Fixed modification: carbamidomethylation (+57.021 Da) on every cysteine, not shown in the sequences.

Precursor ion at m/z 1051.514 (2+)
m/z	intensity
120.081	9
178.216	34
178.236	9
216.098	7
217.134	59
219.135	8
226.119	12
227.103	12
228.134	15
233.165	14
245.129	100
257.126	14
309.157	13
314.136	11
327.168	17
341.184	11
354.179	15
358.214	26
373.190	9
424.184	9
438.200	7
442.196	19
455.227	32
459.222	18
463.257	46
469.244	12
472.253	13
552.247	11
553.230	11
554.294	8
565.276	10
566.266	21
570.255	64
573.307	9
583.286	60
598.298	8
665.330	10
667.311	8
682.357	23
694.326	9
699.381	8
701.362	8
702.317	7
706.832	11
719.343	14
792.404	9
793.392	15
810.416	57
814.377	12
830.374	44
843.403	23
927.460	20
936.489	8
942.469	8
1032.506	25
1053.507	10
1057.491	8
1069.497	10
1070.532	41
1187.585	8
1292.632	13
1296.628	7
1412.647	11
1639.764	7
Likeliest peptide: VQPTQQQPYPESQQPFIS - 90%
Formula: C94H140N24O31; Monoisotopic mass: 2101.0116 Da; Intensity explained: 51%; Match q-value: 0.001; Residues the ladder does not order: V1-Q2, P3-Q5, P8-Y9, P10-E11, S12-Q14, P15-F16, I17-S18
Assigned peaks: 120.081 -> immonium F; 219.135 -> y2; 228.134 -> b2; 309.157 -> internal-QPT-H2O; 314.136 -> internal-PES; 327.168 -> internal-QPT; 354.179 -> internal-QQP; 358.214 -> internal-PFI; 373.190 -> internal-QPF; 442.196 -> internal-PESQ; 455.227 -> internal-QPTQ; 463.257 -> y4; 554.294 -> b5; 570.255 -> internal-PESQQ; 573.307 -> y5-H2O; 583.286 -> internal-PTQQQ; 665.330 -> b6-NH3; 667.311 -> internal-PESQQP; 682.357 -> b6; 701.362 -> y6-H2O; 702.317 -> internal-PYPESQ; 792.404 -> b7-H2O; 793.392 -> b7-NH3; 810.416 -> b7; 1032.506 -> y9; 1053.507 -> b9-NH3; 1070.532 -> b9; 1292.632 -> y11; 1296.628 -> b11; 1639.764 -> b14

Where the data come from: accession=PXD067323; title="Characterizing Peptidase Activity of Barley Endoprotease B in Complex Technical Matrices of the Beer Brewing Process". The study covers Hordeum vulgare subsp. vulgare and Komagataella phaffii. The samples were not digested with a protease. Instrument: Orbitrap Fusion Lumos (fragmentation by HCD).